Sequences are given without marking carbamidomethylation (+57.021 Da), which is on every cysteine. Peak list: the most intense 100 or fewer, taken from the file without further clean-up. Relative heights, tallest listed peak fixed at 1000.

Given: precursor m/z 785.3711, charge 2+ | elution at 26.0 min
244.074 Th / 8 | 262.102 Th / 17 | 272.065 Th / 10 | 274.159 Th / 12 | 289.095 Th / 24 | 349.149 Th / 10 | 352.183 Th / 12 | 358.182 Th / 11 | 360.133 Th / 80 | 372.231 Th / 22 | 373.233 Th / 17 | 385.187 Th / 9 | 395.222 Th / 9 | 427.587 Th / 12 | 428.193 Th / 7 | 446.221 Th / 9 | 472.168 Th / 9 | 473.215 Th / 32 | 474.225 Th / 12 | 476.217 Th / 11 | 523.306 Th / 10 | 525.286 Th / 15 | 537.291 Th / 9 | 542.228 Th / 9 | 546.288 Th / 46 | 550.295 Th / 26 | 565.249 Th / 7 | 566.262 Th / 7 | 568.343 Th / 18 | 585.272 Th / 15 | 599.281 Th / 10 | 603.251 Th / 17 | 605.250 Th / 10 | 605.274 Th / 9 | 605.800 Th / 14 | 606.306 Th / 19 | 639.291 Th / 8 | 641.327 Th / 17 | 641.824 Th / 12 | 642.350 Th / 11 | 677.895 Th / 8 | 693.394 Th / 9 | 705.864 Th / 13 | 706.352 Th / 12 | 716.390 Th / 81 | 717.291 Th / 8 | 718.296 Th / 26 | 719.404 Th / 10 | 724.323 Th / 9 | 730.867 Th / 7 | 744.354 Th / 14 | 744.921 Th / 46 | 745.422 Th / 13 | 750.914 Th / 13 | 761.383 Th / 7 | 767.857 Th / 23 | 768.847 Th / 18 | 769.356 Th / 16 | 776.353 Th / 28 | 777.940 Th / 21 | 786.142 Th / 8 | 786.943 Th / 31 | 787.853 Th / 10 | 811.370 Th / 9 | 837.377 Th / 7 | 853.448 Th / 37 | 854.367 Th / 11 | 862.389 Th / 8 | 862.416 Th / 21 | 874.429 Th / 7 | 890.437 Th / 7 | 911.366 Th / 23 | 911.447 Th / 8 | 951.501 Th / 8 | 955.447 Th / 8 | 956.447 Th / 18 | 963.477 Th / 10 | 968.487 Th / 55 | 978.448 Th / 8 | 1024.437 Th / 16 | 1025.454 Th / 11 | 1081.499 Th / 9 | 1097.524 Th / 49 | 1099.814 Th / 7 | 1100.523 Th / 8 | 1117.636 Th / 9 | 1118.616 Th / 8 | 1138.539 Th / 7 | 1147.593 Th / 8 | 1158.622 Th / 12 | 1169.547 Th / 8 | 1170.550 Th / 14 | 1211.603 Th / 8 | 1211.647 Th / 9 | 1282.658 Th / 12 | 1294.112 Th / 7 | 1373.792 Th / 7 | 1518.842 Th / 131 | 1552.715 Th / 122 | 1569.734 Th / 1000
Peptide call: CQALEDHGLIEER
Estimated confidence: 99%
Not ruled out: none found
PTMs: only the fixed ones | Elemental formula: C64H104N20O24S | Mass error: +1.5 ppm | Explained intensity: 57% | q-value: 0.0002 | Source protein: Methionine--tRNA ligase (metG, B8H5U4) | Protein's organism: Caulobacter vibrioides | Peptide ends: one end was not made by the enzyme
Ion assignments: 546.288 = y4 | 716.390 = y6 +GL | 853.448 = y7 +H | 968.487 = y8 +D | 1097.524 = y9 +E | 605.800 = y10(2+) +L | 641.327 = y11(2+) +A | 289.095 = b2 +CQ | 360.133 = b3 +A | 473.215 = b4 +L | 717.291 = b6 +ED | 911.366 = b8 +HG | 1024.437 = b9 +L | 642.350 = y5-17 | 272.065 = b2-17 | 776.353 = precursor-18(2+) | 1569.734 = precursor | 606.306 = y10(2+) M+1 | 641.824 = y11(2+) M+1

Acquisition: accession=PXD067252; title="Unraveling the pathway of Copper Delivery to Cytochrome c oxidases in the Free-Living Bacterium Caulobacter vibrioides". This one is from Caulobacter vibrioides NA1000. The sample: strain: NA1000; material: whole cells. Proteins were subjected to digestion with trypsin. Acquired on timsTOF Pro.